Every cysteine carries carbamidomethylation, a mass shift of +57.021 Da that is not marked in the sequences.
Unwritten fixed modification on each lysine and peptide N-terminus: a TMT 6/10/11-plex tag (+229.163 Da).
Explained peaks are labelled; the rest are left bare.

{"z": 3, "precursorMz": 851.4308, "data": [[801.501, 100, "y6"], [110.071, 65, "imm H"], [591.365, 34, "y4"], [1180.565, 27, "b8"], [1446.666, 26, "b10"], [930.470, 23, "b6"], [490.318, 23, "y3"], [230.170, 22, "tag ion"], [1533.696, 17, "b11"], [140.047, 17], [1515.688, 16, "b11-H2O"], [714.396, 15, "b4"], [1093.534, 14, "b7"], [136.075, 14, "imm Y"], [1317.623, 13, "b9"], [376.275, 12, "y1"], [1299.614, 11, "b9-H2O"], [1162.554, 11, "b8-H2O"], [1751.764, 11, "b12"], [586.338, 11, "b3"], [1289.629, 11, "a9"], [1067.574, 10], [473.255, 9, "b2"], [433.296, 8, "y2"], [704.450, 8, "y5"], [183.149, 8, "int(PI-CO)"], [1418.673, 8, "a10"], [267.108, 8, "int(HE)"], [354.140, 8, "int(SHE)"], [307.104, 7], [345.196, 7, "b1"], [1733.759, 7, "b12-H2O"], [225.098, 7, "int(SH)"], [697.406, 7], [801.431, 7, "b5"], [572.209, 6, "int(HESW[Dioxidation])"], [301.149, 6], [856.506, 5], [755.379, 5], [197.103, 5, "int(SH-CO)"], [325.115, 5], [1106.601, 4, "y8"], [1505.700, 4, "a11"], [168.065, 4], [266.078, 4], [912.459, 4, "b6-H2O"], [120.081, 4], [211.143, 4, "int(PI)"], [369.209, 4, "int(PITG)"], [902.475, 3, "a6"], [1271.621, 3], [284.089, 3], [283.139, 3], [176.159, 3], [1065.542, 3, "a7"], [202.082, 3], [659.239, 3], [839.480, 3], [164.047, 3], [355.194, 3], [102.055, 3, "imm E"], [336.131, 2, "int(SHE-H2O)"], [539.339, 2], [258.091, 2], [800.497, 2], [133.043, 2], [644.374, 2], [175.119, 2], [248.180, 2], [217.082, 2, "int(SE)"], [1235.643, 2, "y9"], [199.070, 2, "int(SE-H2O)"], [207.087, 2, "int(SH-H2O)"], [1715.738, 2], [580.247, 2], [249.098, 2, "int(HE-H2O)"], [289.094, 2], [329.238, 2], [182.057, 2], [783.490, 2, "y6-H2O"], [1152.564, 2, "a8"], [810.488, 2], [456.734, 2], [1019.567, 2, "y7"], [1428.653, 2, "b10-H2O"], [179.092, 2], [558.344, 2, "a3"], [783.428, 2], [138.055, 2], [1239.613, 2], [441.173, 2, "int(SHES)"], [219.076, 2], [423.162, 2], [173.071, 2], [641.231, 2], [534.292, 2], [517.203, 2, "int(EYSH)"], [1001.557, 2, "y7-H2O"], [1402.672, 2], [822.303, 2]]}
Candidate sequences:
1) DQIQSEYSHESW[Dioxidation]PITGGK: 0.90
Formula: C106[13C]8H172N26[15N]2O38
Monoisotopic mass: 2551.2596 Da
Intensity explained: 81%
Bond coverage: 17 of 17
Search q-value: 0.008
From protein: Lethal giant larvae homologue 2 domain-containing protein (NEMVEDRAFT_v1g85009, A7RKR7)
Protein positions: 406-423
Neutral mass: 2551.271 Da
Order not shown by the fragments: none

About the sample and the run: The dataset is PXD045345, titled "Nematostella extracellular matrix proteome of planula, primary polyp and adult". The biological source of the sample is Nematostella vectensis. The sample: material: decellularized mesoglea (extracellular matrix). Enzymatic digestion was performed using trypsin. For these measurements the instrument was Q Exactive.